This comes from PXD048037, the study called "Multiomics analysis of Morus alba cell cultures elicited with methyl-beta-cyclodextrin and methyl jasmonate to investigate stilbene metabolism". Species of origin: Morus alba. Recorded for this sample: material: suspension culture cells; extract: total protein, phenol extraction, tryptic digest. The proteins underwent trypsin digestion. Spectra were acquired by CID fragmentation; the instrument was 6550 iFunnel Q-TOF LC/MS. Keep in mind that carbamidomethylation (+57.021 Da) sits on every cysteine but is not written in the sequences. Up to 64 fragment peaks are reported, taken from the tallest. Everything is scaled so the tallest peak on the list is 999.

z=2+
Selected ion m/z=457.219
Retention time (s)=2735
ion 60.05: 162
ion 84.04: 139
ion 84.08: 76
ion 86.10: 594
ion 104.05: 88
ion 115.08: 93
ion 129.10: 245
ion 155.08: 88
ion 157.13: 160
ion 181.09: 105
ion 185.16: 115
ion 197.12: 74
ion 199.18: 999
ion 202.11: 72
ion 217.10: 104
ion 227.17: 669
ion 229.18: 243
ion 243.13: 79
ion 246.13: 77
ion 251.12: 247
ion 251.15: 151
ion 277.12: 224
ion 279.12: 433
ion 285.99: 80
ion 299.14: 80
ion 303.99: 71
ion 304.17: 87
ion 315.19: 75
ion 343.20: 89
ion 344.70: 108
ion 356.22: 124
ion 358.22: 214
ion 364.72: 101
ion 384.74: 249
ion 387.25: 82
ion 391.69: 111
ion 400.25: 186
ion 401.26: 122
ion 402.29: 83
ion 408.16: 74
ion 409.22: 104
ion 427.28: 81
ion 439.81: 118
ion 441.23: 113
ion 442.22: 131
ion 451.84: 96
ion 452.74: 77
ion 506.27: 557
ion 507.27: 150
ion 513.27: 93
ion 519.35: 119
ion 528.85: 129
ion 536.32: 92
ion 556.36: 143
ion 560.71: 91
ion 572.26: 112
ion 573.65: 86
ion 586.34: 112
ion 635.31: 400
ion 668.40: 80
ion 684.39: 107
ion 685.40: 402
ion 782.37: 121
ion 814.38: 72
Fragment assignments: 409.22 y3+, 506.27 y4+, 635.31 y5+, 782.37 y6+, 391.69 y6++, 279.12 b2+, 408.16 b3+, 251.12 a2+, 84.04 immonium E-H2O, 104.05 immonium M
Proposed peptide: MFEPSFR
Probability: 90%
Next best: none found
Calculated monoisotopic mass: 912.4164 Da
Bond coverage: 4 of 6
Source protein: 31 kDa ribonucleoprotein (L484_018949, W9RV57)
Protein positions: 230-236
Neutral mass: 912.423 Da
Residues whose order the peaks leave open: S5-R7